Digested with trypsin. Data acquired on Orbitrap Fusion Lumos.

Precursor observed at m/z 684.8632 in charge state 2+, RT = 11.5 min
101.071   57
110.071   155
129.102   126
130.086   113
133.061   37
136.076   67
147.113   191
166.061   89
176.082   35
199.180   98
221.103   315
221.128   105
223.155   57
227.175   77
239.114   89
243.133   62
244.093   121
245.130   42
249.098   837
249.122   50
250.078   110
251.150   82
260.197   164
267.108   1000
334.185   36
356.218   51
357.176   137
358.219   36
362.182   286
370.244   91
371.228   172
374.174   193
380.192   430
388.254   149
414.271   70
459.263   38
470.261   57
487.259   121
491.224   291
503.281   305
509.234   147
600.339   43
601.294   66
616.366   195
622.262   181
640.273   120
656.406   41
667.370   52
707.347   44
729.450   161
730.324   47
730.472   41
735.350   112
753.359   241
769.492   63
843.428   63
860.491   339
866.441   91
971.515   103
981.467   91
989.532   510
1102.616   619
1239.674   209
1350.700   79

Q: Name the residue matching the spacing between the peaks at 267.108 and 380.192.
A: The gap is 113.084, which matches leucine or isoleucine (L/I), residue mass 113.084.

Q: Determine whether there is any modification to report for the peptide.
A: No, none to report.

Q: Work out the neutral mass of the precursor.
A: That works out to 1367.712 Da: (m/z − 1.00728) × 2.

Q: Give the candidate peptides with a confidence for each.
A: EHLEMLIDQLK (high, 99%)

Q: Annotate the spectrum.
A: 267.108 [b2+] | 249.098 [b2-H2O+] | 1102.616 [y9+] | 989.532 [y8+] | 380.192 [b3+] | 860.491 [y7+] | 503.281 [y4+] | 491.224 [b4-H2O+] | 362.182 [b3-H2O+] | 753.359 [b6+] | 1239.674 [y10+] | 616.366 [y5+] | 374.174 [internal-LEM] | 147.113 [y1+] | 622.262 [b5-H2O+] | 371.228 [y3-NH3+] | 260.197 [y2+] | 729.450 [y6+] | 110.071 [immonium H] | 388.254 [y3+] | 509.234 [b4+] | 357.176 [internal-IDQ] | 129.102 [y1-H2O+] | 244.093 [internal-DQ] | 487.259 [internal-LEML] | 640.273 [b5+] | 130.086 [y1-NH3+] | 735.350 [b6-H2O+] | 971.515 [y8-H2O+] | 199.180 [internal-LI-CO] | 370.244 [y3-H2O+] | 866.441 [b7+] | 981.467 [b8+] | 239.114 [a2+] | 251.150 [internal-HL] | 227.175 [internal-LI] | 243.133 [internal-LE] | 223.155 [internal-HL-CO] | 101.071 [immonium Q] | 470.261 [internal-LIDQ] | 245.130 [internal-ML]